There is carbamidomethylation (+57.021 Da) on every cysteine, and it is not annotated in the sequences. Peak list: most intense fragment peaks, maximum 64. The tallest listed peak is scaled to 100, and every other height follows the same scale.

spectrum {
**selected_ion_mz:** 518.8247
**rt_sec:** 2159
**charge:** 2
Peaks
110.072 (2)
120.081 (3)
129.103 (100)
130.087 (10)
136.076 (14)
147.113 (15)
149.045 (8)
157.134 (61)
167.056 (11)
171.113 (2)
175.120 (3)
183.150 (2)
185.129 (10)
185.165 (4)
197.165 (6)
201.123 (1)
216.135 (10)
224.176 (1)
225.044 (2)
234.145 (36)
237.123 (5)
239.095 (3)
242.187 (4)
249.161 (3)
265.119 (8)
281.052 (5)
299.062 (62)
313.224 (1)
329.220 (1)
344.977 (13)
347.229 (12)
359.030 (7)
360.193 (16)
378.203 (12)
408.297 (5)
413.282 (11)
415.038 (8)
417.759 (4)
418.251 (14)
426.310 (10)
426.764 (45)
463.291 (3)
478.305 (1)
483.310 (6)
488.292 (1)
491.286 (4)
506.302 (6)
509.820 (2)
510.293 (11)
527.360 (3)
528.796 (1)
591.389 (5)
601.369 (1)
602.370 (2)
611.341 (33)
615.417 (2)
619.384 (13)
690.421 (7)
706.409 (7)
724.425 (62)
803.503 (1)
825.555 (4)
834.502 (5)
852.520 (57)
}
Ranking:
#1 AIKLTYISK (confidence 99%)
PTMs: none
Calculated monoisotopic mass: 1035.6328 Da
Error: +1.9 ppm
Intensity explained: 76%
Residues whose order the peaks leave open: none
Annotated peaks: y(1)-H2O (129.103); y(6) (724.425); a(2) (157.134); y(7) (852.520); y(7)^2 (426.764); y(2) (234.145); y(5) (611.341); internal-LTY-H2O (360.193); y(1) (147.113); Imm-Y (136.076); y(7)-NH3^2 (418.251); y(3) (347.229); internal-LTY (378.203); y(4) (510.293); b(2) (185.129); b(4) (426.310); y(1)-NH3 (130.087); y(2)-H2O (216.135); internal-TY (265.119); y(6)-H2O (706.409); b(6) (690.421); internal-KLTY (506.302); y(8)^2 (483.310); y(7)-H2O (834.502); b(4)-H2O (408.297); internal-TY-CO (237.123); internal-IK (242.187); internal-LTYI (491.286); y(7)-H2O^2 (417.759); b(5) (527.360); prec-H2O^2 (509.820); internal-IS (201.123); b(3) (313.224); b(7) (803.503); y(3)-H2O (329.220)

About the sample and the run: The sample was prepared from Homo sapiens. These are HCD spectra.